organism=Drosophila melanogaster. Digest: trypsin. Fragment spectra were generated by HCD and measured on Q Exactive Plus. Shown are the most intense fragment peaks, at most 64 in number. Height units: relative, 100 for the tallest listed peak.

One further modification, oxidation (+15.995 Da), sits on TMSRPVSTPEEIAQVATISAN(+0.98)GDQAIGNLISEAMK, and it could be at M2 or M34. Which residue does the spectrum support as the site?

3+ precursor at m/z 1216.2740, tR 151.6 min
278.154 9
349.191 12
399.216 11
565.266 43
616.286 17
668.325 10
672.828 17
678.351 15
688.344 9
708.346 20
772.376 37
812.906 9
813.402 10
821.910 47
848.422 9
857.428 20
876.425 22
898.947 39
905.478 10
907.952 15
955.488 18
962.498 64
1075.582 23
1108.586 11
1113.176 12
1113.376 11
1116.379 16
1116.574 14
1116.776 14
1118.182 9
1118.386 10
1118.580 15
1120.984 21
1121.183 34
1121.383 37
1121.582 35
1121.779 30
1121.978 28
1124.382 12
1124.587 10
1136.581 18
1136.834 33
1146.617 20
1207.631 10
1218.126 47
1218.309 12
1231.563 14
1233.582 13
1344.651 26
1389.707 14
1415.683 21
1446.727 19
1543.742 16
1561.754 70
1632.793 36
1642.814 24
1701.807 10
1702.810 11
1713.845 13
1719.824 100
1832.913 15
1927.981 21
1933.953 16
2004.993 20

The site that agrees with y9 at 962.498, y15 at 1561.754 and y17 at 1719.824 is M2 and not M34. The modification sits at M2, so the peptide is TM(+15.99)SRPVSTPEEIAQVATISAN(+0.98)GDQAIGNLISEAMK.

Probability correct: 98%
Fragment annotation:
y2	278.15
y3	349.19
y5	565.27
b11^2+	616.29
internal PEEIAQ	668.33
b12^2+	672.83
y6	678.35
b6	688.34
b13^2+	708.35
b14^2+	772.38
b15-18^2+	812.91
b15-17^2+	813.40
b15^2+	821.91
b16-18^2+	848.42
b16^2+	857.43
b8	876.43
b17-18^2+	898.95
y8	905.48
b17^2+	907.95
b18-18^2+	955.49
y9	962.50
y10	1075.58
y11	1146.62
b11	1231.56
b12	1344.65
y13	1389.71
b13	1415.68
y14	1446.73
b14	1543.74
y15	1561.75
y16	1632.79
b15	1642.81
y17-18	1701.81
y17-17	1702.81
b16	1713.85
y17	1719.82
y18	1832.91
b18	1927.98
y19	1933.95
y20	2004.99